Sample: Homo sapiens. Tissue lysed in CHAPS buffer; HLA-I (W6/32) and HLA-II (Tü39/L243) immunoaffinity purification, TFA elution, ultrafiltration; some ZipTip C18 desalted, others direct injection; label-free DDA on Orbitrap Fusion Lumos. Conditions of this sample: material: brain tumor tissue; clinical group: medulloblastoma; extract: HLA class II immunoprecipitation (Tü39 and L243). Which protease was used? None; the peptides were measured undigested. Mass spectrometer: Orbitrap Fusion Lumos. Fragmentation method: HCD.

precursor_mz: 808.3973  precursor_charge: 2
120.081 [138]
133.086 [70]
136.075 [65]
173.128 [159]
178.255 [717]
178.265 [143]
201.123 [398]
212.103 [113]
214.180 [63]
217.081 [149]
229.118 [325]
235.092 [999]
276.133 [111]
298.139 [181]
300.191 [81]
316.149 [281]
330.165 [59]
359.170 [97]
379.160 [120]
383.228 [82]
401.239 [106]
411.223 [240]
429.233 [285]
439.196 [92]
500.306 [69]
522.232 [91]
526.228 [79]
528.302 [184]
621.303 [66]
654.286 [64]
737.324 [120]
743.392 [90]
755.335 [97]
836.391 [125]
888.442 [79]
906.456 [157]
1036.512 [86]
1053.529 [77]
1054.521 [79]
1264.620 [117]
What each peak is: 235.09 y2 | 229.12 b2 | 316.15 b3 | 429.23 b4 | 528.30 b5 | 743.39 b7 | 906.46 b8 | 1053.53 b9 | 217.08 y2-H2O | 298.14 b3-H2O | 411.22 b4-H2O | 888.44 b8-H2O | 1264.62 b11-H2O | 201.12 a2 | 401.24 a4 | 500.31 a5 | 276.13 internal-FQ | 300.19 internal-SLV | 330.17 internal-ESL | 379.16 internal-SQY | 439.20 internal-QYF | 526.23 internal-SQYF | 120.08 imm F | 136.08 imm Y
Peptide matches:
- VESLVSQYFQTVTD - secure, 99%
Intensity explained: 67%
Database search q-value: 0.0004
Protein's organism: Homo sapiens
Observed mass: 1614.780 Da